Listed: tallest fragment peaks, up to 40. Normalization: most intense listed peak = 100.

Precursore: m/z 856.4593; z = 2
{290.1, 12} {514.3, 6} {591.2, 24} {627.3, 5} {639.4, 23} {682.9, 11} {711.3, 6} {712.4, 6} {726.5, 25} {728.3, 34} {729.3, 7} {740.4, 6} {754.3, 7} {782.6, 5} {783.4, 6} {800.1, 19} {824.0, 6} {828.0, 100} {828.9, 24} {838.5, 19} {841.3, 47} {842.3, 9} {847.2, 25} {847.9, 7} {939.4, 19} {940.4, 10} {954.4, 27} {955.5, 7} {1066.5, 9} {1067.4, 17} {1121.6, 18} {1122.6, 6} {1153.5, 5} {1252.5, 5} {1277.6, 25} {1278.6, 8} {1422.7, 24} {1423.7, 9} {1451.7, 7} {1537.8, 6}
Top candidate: FLSSPLLILHGEDDR
Match confidence: probable, 90%
Modified residues: none; Theoretical neutral mass: 1710.8941 Da; Precursor error: +5.8 ppm; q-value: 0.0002; Neutral mass: 1710.904 Da
Fragment assignments: 290.1 y2; 591.2 y5; 728.3 y6; 841.3 y7; 954.4 y8; 1067.4 y9; 1277.6 y11; 639.4 y11++; 682.9 y12++; 1451.7 y13; 726.5 y13++; 1121.6 b10; 1422.7 b13; 1537.8 b14; 711.3 y6-NH3; 514.3 b5-H2O; 627.3 b6-H2O; 740.4 b7-H2O; 847.2 precursor-H2O++; 729.3 y6 isotope; 842.3 y7 isotope; 955.5 y8 isotope; 1122.6 b10 isotope; 1278.6 y11 isotope; 1423.7 b13 isotope

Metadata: Experimental condition: run type: standard; material: synthetic tryptic peptide pool. For these measurements the instrument was Orbitrap Fusion ETD and fragmentation was done by CID. Fragment m/z values are accurate only to about 0.5. These are synthetic peptides, not a digest.